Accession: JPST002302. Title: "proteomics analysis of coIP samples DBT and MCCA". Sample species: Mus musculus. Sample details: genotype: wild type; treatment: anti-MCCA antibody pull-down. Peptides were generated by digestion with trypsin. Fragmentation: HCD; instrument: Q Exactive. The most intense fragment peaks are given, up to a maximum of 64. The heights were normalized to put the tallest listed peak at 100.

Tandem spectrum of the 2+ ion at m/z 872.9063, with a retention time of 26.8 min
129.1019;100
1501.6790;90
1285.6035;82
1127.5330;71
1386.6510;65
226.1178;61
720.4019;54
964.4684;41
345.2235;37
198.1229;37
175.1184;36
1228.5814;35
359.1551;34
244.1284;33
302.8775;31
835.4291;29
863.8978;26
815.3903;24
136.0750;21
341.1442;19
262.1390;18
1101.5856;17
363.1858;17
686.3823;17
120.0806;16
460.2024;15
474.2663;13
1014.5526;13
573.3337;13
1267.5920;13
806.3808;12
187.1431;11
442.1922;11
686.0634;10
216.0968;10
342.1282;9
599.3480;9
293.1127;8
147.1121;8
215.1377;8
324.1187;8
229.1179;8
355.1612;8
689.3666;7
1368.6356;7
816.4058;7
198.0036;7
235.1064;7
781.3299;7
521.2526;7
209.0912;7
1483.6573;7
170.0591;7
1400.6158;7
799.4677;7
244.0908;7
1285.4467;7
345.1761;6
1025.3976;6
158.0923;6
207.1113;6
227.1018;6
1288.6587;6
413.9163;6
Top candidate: N[Deamidated]KDTGTYEDFVEGLR, confident, 99%
Mods: deamidation on N1
Elemental formula: C75H113N19O29
Theoretical neutral mass: 1743.7952 Da
Precursor error: +1.7 ppm
Intensity explained: 69%
Cleavages seen: 13 of 14
From protein: Myosin light chain 3 (Myl3, P09542)
Location: 133-147
Taxon: Mus musculus
Precursor neutral mass: 1743.798 Da
Residues whose order the peaks leave open: G13-L14
Identified fragments:
mz,ion
120.0806,F immonium
136.0750,Y immonium
158.0923,y1-NH3
175.1184,y1
226.1178,b2-H2O
227.1018,b2-NH3
229.1179,internal-VE
244.1284,b2
293.1127,internal-YE
341.1442,b3-H2O
342.1282,b3-NH3
345.1761,internal-KDT
345.2235,y3
359.1551,b3
442.1922,b4-H2O
460.2024,b4
474.2663,y4
573.3337,y5
720.4019,y6
781.3299,b7
806.3808,y14-H2O 2+
815.3903,y14 2+
835.4291,y7
863.8978,precursor-H2O 2+
964.4684,y8
1025.3976,b9
1127.5330,y9
1228.5814,y10
1267.5920,y11-H2O
1285.6035,y11
1368.6356,y12-H2O
1386.6510,y12
1483.6573,y13-H2O
1501.6790,y13